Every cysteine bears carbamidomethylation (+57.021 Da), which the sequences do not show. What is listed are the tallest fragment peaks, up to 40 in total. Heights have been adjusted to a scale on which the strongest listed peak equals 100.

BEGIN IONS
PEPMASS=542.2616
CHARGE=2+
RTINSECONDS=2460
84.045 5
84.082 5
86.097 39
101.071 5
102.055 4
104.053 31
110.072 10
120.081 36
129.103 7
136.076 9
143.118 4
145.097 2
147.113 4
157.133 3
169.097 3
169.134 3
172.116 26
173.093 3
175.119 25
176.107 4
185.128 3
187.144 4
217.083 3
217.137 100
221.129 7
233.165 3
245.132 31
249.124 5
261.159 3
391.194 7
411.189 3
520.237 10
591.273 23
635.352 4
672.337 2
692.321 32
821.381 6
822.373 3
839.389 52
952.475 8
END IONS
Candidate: MLFTAETDR
Estimated probability: 0.99
Theoretical neutral mass: 1082.5066 Da
Precursor mass error: +1.8 ppm
Protein: Alpha-2-macroglobulin (MXAN_2417, Q1D9N6)
Residues: 1030-1038
Organism: Myxococcus xanthus
Order not fixed by the main ion series: T7-D8
Matched peaks:
217.137 → a2
839.389 → y7
86.097 → Imm-L/I
120.081 → Imm-F
692.321 → y6
245.132 → b2
104.053 → Imm-M
175.119 → y1
591.273 → y5
520.237 → y4
952.475 → y8
391.194 → y3
221.129 → int(FT-CO)
821.381 → y7-H2O
84.045 → Imm-E-H2O
249.124 → int(FT)
102.055 → Imm-E
233.165 → int(LF-CO)
411.189 → y7-H2O++
217.083 → int(TD)
173.093 → int(TA)
261.159 → int(LF)
145.097 → int(TA-CO)

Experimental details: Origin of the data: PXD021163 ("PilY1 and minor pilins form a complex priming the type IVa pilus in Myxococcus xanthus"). Organism(s): Myxococcus xanthus DK 1622. Sample details: strain: DK1622 derivative. The proteins were cleaved with trypsin. MS used: Q Exactive.